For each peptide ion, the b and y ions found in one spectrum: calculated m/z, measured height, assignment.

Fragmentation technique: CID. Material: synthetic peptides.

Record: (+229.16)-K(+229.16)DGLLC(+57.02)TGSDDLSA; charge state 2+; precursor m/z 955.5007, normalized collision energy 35
-----
587.428 | 30 [b1]
623.865 | 30 [b7++]
652.376 | 40 [b8++]
695.892 | 40 [b9++]
702.455 | 280 [b2]
753.405 | 410 [b10++]
759.477 | 20 [b3]
765.326 | 20 [y8]
810.919 | 999 [b11++]
867.461 | 340 [b12++]
872.561 | 60 [b4]
910.977 | 250 [b13++]
925.357 | 20 [y9]
985.645 | 90 [b5]
1145.675 | 10 [b6]
1208.546 | 50 [y12]
1246.723 | 20 [b7]
1303.744 | 10 [b8]
-----

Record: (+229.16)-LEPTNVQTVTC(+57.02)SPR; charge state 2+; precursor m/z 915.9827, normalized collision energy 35
-----
343.254 | 170 [b1]
359.204 | 20 [y3]
472.297 | 539 [b2]
519.234 | 40 [y4]
569.350 | 20 [b3]
620.282 | 120 [y5]
670.397 | 30 [b4]
680.338 | 20 [y12++]
719.350 | 40 [y6]
784.440 | 100 [b5]
820.398 | 90 [y7]
883.509 | 839 [b6]
948.457 | 130 [y8]
1011.567 | 90 [b7]
1047.525 | 80 [y9]
1112.615 | 50 [b8]
1161.568 | 70 [y10]
1211.683 | 80 [b9]
1262.616 | 30 [y11]
1312.731 | 50 [b10]
1359.669 | 999 [y12]
1472.762 | 20 [b11]
1488.711 | 250 [y13]
1559.794 | 40 [b12]
1656.846 | 30 [b13]
-----

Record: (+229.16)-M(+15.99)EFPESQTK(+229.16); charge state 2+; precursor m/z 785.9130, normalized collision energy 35
-----
376.276 | 140 [y1]
377.206 | 80 [b1]
459.758 | 30 [y6++]
477.323 | 120 [y2]
506.248 | 240 [b2]
533.293 | 10 [y7++]
605.382 | 70 [y3]
653.317 | 390 [b3]
692.414 | 350 [y4]
821.457 | 20 [y5]
879.412 | 200 [b5]
918.509 | 999 [y6]
966.444 | 30 [b6]
1065.578 | 509 [y7]
1094.503 | 80 [b7]
1194.620 | 230 [y8]
1195.550 | 120 [b8]
-----

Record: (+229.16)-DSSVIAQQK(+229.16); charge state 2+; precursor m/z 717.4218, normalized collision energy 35
-----
345.197 | 430 [b1]
376.276 | 470 [y1]
432.229 | 190 [b2]
458.295 | 20 [y6++]
501.811 | 20 [y7++]
504.334 | 420 [y2]
519.261 | 460 [b3]
545.327 | 30 [y8++]
618.330 | 999 [b4]
632.393 | 539 [y3]
731.414 | 729 [b5]
802.451 | 579 [b6]
816.514 | 919 [y5]
915.582 | 270 [y6]
930.509 | 420 [b7]
1002.615 | 270 [y7]
1058.568 | 270 [b8]
1089.646 | 539 [y8]
-----

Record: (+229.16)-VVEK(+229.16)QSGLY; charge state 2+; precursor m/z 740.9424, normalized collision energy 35
-----
329.239 | 160 [b1]
428.307 | 80 [b2]
457.807 | 90 [b4++]
521.837 | 280 [b5++]
557.350 | 160 [b3]
565.353 | 230 [b6++]
593.863 | 659 [b7++]
650.405 | 999 [b8++]
914.608 | 40 [b4]
924.535 | 190 [y6]
1042.666 | 30 [b5]
1053.578 | 150 [y7]
1152.646 | 300 [y8]
-----